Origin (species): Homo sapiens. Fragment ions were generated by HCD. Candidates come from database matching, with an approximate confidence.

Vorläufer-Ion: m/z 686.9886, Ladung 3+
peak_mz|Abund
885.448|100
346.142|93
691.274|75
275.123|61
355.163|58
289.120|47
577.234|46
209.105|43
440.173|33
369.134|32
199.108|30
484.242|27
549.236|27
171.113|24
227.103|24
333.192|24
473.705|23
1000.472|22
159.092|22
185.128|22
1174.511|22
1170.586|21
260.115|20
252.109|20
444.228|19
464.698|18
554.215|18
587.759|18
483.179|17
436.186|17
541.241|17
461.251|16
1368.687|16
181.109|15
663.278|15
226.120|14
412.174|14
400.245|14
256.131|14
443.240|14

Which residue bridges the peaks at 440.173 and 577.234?
The residue mass of histidine (H) is 137.059, which matches the gap of 137.061.

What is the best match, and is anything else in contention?
1. HAC[+57.0215]AHNPTGIDPTPEQWK - confident

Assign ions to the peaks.
159.092 Imm-W, 171.113 GI internal, 181.109 a_2, 199.108 PT internal, 209.105 b_2, 227.103 PE internal, 252.109 HN internal, 256.131 PTG internal, 289.120 b_5²⁺, 333.192 y_2, 346.142 b_6²⁺, 355.163 PEQ internal, 369.134 b_3, 436.186 b_8-H2O²⁺, 440.173 b_4, 443.240 y_3-H2O, 444.228 y_3-NH3, 461.251 y_3, 464.698 b_9-H2O²⁺, 473.705 b_9²⁺, 483.179 C[+57.0215]AHN internal, 484.242 PTGID internal, 541.241 PEQW internal, 549.236 a_5, 577.234 b_5, 587.759 b_11²⁺, 663.278 a_6, 691.274 b_6, 885.448 y_7, 1000.472 y_8, 1170.586 y_10, 1174.511 b_11, 1368.687 y_12

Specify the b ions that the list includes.
b2, b3, b4, b5, b6, b9 and b11.

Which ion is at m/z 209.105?
m/z 209.105 is b_2: the first 2 residues (HA), charge 1+.